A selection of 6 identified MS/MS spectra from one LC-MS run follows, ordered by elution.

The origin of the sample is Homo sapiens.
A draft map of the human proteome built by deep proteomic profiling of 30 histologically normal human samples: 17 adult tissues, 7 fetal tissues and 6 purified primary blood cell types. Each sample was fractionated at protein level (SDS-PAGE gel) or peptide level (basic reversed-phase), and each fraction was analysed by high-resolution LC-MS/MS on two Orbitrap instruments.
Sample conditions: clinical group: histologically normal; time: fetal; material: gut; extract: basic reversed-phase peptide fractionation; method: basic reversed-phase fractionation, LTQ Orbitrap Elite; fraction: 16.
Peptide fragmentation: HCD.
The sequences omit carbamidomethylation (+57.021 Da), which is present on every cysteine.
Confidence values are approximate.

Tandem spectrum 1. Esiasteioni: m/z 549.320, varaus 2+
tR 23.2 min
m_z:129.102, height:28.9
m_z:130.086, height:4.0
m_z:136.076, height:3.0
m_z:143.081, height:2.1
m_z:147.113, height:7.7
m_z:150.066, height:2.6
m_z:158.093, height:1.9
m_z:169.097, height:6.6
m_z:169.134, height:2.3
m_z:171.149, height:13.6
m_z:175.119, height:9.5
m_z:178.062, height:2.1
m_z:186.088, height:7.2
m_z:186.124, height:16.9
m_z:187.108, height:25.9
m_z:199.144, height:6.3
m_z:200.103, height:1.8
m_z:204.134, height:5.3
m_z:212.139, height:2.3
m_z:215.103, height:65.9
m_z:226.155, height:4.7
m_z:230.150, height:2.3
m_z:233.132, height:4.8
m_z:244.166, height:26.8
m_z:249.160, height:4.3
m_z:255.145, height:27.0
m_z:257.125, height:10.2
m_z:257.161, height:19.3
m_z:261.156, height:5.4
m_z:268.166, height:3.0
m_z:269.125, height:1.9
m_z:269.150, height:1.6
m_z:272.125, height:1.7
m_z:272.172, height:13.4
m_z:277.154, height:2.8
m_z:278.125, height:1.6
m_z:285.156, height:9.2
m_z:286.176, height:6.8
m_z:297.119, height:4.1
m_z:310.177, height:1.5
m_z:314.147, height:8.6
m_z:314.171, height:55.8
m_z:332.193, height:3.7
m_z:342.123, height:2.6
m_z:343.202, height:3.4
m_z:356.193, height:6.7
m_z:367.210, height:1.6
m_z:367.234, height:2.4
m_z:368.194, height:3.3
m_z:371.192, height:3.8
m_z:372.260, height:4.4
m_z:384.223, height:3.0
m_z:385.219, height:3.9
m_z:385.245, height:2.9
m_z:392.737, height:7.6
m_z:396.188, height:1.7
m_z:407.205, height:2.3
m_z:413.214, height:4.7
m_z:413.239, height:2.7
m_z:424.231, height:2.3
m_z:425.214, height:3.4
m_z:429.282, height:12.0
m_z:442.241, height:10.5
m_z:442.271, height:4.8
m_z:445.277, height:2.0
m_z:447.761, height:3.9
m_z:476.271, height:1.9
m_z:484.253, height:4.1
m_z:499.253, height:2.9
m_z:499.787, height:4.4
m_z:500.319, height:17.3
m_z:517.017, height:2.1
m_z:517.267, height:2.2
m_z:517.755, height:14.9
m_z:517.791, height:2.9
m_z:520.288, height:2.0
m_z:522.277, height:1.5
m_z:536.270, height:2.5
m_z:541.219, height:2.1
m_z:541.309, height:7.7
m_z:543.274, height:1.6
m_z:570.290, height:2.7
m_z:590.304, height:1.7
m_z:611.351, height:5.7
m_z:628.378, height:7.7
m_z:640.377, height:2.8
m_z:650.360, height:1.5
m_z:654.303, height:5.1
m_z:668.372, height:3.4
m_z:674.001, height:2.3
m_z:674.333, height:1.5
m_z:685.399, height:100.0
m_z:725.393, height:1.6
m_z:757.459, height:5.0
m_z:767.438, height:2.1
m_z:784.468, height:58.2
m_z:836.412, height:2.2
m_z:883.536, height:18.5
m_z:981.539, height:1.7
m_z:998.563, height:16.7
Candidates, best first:
1) VDVVGQAGKPK, near certain, 99%
Identified fragments:
- y1-H2O, 129.102
- y1-NH3, 130.086
- y1, 147.113
- internal GQ-CO, 158.093
- internal VV-CO, 171.149
- internal GQ, 186.088
- internal GK, 186.124
- a2, 187.108
- internal VV, 199.144
- internal QA, 200.103
- b2, 215.103
- y2-H2O, 226.155
- y2, 244.166
- internal GQA, 257.125
- internal AGK, 257.161
- internal VGQ, 285.156
- a3, 286.176
- internal GQAG, 314.147
- b3, 314.171
- y7++, 343.202
- internal VGQA, 356.193
- internal DVVG, 371.192
- y3, 372.260
- y8-NH3++, 384.223
- internal QAGK, 385.219
- a4, 385.245
- y8++, 392.737
- b4, 413.239
- y4, 429.282
- y9++, 442.271
- b10++, 476.271
- y10++, 499.787
- y5, 500.319
- y6-NH3, 611.351
- y6, 628.378
- y7-NH3, 668.372
- y7, 685.399
- y8-NH3, 767.438
- y8, 784.468
- y9, 883.536
- y10-NH3, 981.539
- y10, 998.563

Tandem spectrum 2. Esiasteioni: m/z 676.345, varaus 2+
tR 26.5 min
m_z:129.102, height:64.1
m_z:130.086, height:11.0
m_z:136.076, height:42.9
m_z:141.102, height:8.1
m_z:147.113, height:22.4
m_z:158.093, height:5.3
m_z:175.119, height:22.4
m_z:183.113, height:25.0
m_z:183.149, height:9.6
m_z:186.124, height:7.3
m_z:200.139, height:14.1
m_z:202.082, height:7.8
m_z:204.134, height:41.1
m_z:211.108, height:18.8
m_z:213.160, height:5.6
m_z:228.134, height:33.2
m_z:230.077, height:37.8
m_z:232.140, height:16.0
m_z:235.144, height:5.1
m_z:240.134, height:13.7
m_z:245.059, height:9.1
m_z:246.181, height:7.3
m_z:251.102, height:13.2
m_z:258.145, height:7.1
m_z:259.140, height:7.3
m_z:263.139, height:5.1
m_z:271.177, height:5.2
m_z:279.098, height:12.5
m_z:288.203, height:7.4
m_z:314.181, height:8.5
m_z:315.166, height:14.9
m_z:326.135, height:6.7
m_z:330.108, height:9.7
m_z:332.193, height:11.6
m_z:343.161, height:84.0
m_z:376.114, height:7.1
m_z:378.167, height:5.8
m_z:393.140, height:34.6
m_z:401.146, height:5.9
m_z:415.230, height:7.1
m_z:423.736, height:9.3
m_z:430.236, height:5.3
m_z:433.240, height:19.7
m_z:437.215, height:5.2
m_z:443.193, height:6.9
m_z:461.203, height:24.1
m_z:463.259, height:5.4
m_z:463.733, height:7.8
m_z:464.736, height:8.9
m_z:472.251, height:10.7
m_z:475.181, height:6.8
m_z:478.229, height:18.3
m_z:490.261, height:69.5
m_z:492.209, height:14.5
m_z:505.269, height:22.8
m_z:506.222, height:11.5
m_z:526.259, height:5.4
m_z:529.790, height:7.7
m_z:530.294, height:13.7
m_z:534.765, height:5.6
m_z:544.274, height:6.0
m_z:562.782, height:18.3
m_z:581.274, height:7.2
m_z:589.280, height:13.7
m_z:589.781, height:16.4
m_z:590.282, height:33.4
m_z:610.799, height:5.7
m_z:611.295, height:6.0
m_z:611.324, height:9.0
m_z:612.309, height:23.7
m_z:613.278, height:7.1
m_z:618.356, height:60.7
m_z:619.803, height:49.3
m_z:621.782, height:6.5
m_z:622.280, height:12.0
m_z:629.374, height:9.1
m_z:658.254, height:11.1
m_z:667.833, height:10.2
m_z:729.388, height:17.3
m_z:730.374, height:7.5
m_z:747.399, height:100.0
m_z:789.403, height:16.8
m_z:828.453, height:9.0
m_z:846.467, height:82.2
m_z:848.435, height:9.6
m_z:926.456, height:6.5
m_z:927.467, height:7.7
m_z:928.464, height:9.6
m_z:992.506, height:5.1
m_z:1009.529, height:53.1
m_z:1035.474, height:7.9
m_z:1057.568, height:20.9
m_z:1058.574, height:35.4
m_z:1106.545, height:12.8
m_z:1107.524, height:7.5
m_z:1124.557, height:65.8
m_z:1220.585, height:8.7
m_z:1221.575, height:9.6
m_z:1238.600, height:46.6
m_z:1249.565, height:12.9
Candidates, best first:
1) INDYVEKGTQGK, near certain, 99%
Identified fragments:
- y1-H2O, 129.102
- y1-NH3, 130.086
- Y immonium, 136.076
- y1, 147.113
- y2-H2O, 186.124
- a2, 200.139
- internal ND-CO, 202.082
- y2, 204.134
- b2-NH3, 211.108
- b2, 228.134
- internal ND, 230.077
- internal YV-CO, 235.144
- internal EK-H2O, 240.134
- internal DY-CO, 251.102
- internal EK, 258.145
- internal YV, 263.139
- internal DY, 279.098
- y3-H2O, 314.181
- a3, 315.166
- b3-NH3, 326.135
- y3, 332.193
- b3, 343.161
- internal DYV, 378.167
- internal NDY, 393.140
- y4-H2O, 415.230
- y8++, 423.736
- y4, 433.240
- y5-H2O, 472.251
- a4, 478.229
- y5, 490.261
- internal NDYV, 492.209
- y9++, 505.269
- b4, 506.222
- y10++, 562.782
- y11-H2O++, 610.799
- y11-NH3++, 611.295
- y6, 618.356
- y11++, 619.803
- precursor-NH3++, 667.833
- y7-H2O, 729.388
- y7-NH3, 730.374
- y7, 747.399
- y8-H2O, 828.453
- y8, 846.467
- y9-NH3, 992.506
- y9, 1009.529
- y10-H2O, 1106.545
- y10-NH3, 1107.524
- y10, 1124.557
- y11-H2O, 1220.585
- y11-NH3, 1221.575
- y11, 1238.600

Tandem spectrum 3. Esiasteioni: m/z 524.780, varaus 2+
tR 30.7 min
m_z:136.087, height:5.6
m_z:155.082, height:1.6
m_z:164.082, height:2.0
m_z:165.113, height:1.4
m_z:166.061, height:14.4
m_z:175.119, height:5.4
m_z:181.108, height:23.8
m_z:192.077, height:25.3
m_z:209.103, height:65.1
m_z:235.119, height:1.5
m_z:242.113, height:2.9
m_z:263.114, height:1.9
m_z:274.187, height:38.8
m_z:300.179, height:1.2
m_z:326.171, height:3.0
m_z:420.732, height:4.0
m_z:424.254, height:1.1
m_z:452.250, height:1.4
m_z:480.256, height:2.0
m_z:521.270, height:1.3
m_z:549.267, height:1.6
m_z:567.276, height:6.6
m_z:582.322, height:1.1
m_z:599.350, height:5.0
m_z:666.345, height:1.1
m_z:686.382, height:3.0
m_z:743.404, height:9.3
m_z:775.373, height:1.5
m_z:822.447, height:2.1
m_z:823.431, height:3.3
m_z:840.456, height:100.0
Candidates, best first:
1) AHPGSPIDVR, near certain, 99%
Identified fragments:
- internal PG, 155.082
- y1, 175.119
- a2, 181.108
- b2, 209.103
- internal HP, 235.119
- internal PGS, 242.113
- y2, 274.187
- y5++, 300.179
- internal PID, 326.171
- y8++, 420.732
- internal PGSPI, 452.250
- y9-H2O++, 480.256
- internal PGSPID, 567.276
- y5-NH3, 582.322
- y5, 599.350
- y6, 686.382
- y7, 743.404
- b8, 775.373
- y8-H2O, 822.447
- y8-NH3, 823.431
- y8, 840.456

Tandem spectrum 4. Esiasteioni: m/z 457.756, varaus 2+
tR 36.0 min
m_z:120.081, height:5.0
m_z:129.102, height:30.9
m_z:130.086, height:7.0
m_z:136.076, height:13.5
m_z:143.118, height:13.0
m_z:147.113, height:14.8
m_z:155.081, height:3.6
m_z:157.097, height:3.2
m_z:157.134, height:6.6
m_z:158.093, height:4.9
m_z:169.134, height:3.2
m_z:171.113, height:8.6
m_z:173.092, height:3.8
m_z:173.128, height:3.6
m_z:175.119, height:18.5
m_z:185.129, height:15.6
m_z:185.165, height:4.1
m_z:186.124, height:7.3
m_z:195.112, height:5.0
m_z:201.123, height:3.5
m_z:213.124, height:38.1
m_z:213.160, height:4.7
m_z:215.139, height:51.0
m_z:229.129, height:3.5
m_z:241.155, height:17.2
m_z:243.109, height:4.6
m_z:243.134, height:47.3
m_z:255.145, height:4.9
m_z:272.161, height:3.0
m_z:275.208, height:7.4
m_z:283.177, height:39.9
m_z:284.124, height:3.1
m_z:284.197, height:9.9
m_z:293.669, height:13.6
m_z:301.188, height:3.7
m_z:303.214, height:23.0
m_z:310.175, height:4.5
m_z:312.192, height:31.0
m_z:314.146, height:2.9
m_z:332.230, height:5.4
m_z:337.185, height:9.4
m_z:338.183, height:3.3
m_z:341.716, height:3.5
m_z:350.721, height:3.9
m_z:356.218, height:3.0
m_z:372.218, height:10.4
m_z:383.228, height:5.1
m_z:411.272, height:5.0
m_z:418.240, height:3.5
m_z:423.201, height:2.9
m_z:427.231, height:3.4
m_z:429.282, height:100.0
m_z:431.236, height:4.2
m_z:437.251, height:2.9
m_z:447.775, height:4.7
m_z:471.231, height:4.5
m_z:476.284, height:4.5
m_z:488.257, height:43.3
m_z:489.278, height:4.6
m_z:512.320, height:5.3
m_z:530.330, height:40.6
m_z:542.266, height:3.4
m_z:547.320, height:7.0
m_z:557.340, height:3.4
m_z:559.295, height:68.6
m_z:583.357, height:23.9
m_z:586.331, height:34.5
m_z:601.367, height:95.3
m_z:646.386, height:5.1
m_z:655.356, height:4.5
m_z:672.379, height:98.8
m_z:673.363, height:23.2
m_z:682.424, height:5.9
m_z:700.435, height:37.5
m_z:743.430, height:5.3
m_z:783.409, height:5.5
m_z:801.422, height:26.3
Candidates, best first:
1) (carb)-AQAATPGKK, near certain, 99%
Identified fragments:
- y1-H2O, 129.102
- y1-NH3, 130.086
- y1, 147.113
- b2, 243.109
- y2, 275.208
- internal PGK, 283.177
- y6++, 301.188
- b3, 314.146
- y3, 332.230
- y4-H2O, 411.272
- y4, 429.282
- y5-H2O, 512.320
- y5, 530.330
- y6-H2O, 583.357
- y6, 601.367

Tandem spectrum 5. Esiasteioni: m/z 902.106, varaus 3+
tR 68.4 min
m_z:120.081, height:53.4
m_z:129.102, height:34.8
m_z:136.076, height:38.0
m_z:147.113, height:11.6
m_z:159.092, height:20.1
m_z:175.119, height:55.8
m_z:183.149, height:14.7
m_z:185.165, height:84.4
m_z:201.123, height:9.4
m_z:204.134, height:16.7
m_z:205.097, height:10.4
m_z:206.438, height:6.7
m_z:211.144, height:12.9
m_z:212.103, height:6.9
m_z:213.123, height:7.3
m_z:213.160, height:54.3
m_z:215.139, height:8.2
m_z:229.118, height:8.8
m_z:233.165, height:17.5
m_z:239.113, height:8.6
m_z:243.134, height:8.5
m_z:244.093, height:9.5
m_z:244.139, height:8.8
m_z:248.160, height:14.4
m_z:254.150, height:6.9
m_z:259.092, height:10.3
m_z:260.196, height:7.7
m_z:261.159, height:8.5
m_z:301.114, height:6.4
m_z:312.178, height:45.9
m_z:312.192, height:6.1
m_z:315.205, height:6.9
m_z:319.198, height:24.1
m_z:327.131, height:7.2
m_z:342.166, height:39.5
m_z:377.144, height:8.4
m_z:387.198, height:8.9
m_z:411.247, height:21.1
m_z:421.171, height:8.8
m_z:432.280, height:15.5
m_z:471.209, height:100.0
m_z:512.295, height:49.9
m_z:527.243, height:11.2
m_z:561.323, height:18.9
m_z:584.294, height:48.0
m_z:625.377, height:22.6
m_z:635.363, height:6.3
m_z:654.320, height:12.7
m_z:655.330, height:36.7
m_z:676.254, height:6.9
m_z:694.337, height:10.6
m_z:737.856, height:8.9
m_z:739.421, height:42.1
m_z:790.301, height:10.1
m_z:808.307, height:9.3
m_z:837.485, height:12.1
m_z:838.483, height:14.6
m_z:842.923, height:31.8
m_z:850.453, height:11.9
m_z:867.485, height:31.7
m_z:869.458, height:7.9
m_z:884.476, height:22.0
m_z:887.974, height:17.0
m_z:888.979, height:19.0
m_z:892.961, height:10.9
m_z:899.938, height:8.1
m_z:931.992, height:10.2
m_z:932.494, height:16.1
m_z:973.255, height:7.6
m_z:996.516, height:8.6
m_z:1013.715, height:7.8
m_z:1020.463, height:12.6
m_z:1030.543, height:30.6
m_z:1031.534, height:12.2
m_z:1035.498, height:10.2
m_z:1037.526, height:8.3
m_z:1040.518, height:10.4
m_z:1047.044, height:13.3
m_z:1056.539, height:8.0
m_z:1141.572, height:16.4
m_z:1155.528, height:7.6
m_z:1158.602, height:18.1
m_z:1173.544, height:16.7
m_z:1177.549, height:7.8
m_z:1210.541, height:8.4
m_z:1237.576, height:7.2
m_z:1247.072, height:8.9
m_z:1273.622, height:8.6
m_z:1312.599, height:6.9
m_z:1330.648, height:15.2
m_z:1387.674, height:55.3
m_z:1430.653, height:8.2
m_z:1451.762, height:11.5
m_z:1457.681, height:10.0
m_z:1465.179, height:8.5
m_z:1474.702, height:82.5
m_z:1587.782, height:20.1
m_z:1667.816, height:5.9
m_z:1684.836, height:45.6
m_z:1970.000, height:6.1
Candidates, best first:
1) VLFGTDGTDNPLSGGDQYQNITVHR, near certain, 99%
Identified fragments:
- F immonium, 120.081
- Y immonium, 136.076
- y1, 175.119
- internal PL-CO, 183.149
- a2, 185.165
- internal LS, 201.123
- internal FG, 205.097
- internal PL, 211.144
- internal NP, 212.103
- b2, 213.160
- internal IT, 215.139
- internal LF-CO, 233.165
- internal DQ, 244.093
- internal LF, 261.159
- internal GDQ, 301.114
- y2, 312.178
- internal DNP, 327.131
- y3, 411.247
- internal FGTD, 421.171
- y4, 512.295
- internal PLSGGD, 527.243
- y5, 625.377
- y12++, 694.337
- y13++, 737.856
- y6, 739.421
- y15++, 842.923
- y7-NH3, 850.453
- y7, 867.485
- y16++, 899.938
- b10, 1020.463
- y8, 1030.543
- y9-NH3, 1141.572
- y9, 1158.602
- y23-H2O++, 1237.576
- y10, 1273.622
- y11, 1330.648
- y12, 1387.674
- y13-NH3, 1457.681
- y13, 1474.702
- y14, 1587.782
- y15-NH3, 1667.816
- y15, 1684.836

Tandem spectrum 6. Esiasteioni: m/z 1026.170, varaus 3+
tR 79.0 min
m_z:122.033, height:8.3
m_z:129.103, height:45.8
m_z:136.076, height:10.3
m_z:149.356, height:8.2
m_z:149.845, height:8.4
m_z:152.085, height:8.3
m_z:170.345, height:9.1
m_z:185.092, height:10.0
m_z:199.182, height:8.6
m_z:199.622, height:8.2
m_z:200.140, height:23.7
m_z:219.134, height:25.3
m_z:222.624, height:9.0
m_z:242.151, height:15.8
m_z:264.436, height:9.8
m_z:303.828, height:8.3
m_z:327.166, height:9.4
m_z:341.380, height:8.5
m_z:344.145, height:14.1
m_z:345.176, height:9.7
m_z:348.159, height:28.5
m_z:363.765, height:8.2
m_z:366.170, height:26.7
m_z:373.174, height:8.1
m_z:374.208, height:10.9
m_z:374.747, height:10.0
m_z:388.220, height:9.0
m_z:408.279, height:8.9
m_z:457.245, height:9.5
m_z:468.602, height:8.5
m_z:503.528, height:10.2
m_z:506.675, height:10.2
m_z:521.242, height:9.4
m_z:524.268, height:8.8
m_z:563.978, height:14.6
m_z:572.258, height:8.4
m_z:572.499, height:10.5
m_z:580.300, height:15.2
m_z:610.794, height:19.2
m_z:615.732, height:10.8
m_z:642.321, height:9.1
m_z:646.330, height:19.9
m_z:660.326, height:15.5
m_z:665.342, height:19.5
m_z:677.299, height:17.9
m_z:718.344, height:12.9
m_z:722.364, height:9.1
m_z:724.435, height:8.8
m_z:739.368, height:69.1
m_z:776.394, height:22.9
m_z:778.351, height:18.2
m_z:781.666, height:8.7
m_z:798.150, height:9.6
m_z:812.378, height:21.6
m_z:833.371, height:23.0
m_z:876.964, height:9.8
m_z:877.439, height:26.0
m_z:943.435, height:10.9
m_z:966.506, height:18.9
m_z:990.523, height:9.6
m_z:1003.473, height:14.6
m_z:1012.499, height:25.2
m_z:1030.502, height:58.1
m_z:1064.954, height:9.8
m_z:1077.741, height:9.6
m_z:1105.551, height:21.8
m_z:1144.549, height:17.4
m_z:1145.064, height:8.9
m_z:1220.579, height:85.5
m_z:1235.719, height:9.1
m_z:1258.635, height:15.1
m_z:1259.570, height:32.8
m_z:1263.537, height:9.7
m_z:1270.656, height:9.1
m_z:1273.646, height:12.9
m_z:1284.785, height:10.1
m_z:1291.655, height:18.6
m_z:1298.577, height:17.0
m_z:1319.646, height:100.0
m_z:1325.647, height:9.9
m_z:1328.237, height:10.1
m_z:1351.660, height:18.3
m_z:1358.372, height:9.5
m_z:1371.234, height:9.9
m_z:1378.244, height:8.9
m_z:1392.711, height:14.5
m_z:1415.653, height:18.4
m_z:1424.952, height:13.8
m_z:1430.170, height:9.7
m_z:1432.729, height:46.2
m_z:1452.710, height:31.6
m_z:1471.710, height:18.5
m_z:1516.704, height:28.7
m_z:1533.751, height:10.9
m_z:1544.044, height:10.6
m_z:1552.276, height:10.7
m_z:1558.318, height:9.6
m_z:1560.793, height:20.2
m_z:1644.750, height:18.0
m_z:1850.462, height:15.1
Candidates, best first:
1) AKSTPSGFTLDDVIQTGVDNPGHPYIM(ox)TV, near certain, 99%
Identified fragments:
- Y immonium, 136.076
- internal PS, 185.092
- b2, 200.140
- y2, 219.134
- internal IQ, 242.151
- internal LDD, 344.145
- y3-H2O, 348.159
- y3, 366.170
- internal STPS, 373.174
- internal PYI, 374.208
- b4, 388.220
- internal PYIM(ox), 521.242
- b12++, 610.794
- y5, 642.321
- b13++, 660.326
- internal PGHPYI, 665.342
- y6, 739.368
- b8, 776.394
- b9, 877.439
- y9-CH4SO, 966.506
- b10, 990.523
- y9-H2O, 1012.499
- y9, 1030.502
- b11, 1105.551
- y10, 1144.549
- b12, 1220.579
- y11, 1259.570
- a13, 1291.655
- b13, 1319.646
- y13-CH4SO, 1351.660
- y13, 1415.653
- y27-H2O++, 1430.170
- b14, 1432.729
- y14-CH4SO, 1452.710
- b28-NH3++, 1471.710
- y14, 1516.704
- b15, 1560.793
- y15, 1644.750